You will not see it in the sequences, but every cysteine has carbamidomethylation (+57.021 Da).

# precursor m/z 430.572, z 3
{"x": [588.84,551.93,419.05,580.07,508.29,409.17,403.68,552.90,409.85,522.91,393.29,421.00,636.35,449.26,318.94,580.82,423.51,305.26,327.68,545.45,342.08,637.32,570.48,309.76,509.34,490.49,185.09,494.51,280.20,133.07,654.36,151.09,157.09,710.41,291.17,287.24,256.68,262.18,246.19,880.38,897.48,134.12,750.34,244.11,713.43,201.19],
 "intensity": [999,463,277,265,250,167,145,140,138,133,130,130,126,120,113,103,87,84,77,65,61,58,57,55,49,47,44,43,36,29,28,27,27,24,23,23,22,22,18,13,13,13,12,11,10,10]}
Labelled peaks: {"133.07": "y1-H2O", "151.09": "y1", "246.19": "b2", "262.18": "y2-H2O", "280.20": "y2", "309.76": "y5-H2O²⁺", "318.94": "y5²⁺ or b5-H2O²⁺", "327.68": "b5²⁺", "393.29": "y3 or b3", "449.26": "y7²⁺ or b7²⁺", "508.29": "y4", "509.34": "y4 isotope", "522.91": "y8²⁺", "570.48": "b9²⁺", "580.07": "y9-H2O²⁺", "588.84": "y9²⁺", "636.35": "y5", "654.36": "b5", "750.34": "y6"}
Proposed peptide: IK(+4.03)M(+15.99)FNQDIEK(+4.03) [99%]
Mods: a SILAC label on K2, oxidation on M3 and a SILAC label on K10 | Molecular formula: C56H84[2H]8N14O18S | Monoisotopic mass: 1288.6937 Da | Share of listed intensity explained: 53% | Measured neutral mass: 1288.694 Da | Residues the ladder does not order: M3-F4, D7-I8

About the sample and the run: Sample organism: Homo sapiens. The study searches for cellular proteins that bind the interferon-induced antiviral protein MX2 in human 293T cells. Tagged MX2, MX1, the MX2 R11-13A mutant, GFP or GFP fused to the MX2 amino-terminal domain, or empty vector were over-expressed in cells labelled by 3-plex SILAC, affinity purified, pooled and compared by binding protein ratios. Experimental condition: strain: 293T; material: cell lysate; extract: streptavidin affinity purification. The peptides come from proteins digested with trypsin. The mass spectrometer used for acquisition was LTQ Orbitrap Velos. Fragments were measured at unit resolution, so match them within 0.5 m/z.